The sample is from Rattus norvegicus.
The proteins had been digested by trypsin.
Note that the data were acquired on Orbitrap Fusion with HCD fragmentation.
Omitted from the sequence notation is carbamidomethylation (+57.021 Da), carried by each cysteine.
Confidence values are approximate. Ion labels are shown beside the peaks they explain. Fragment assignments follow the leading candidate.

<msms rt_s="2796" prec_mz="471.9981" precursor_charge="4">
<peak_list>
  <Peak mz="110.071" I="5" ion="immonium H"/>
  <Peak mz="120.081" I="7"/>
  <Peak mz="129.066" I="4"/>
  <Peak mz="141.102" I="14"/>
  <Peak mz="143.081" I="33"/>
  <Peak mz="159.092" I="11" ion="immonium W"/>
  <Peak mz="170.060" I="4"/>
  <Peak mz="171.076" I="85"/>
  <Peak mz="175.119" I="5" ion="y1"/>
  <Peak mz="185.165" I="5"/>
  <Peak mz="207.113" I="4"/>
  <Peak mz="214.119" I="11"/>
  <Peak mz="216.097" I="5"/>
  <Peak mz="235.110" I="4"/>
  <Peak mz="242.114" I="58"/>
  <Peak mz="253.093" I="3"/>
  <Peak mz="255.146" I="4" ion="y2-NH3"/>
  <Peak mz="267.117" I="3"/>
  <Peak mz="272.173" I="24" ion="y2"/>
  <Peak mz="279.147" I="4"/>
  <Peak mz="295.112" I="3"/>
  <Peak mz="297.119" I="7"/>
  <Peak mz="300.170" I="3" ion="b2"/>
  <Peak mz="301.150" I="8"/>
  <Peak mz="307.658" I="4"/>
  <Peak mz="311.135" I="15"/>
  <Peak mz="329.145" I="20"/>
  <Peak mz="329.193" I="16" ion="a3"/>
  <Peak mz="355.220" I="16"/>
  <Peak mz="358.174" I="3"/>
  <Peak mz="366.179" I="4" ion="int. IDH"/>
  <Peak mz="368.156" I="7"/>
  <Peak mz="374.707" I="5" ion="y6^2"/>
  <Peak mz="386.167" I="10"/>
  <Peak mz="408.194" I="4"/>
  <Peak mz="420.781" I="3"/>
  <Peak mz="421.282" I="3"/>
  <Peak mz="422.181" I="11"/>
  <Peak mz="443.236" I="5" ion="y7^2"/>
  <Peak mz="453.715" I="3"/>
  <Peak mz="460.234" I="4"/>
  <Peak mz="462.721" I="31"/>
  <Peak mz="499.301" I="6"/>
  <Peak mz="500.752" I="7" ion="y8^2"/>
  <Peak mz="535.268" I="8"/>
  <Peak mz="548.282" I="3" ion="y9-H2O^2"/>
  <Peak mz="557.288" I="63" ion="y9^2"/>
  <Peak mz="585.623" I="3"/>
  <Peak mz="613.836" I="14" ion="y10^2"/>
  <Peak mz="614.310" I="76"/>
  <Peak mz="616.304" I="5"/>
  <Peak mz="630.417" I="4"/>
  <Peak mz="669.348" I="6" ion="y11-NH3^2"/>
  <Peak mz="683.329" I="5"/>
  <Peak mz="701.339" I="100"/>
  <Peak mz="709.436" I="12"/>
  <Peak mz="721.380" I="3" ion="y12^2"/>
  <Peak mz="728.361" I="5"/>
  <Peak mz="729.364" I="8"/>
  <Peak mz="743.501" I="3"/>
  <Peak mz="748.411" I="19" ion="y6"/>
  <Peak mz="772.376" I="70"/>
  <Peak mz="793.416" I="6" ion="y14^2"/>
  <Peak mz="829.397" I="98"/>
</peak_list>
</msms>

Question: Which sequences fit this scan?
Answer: IWGSSQLIDHPHLEPR (secure, 99%)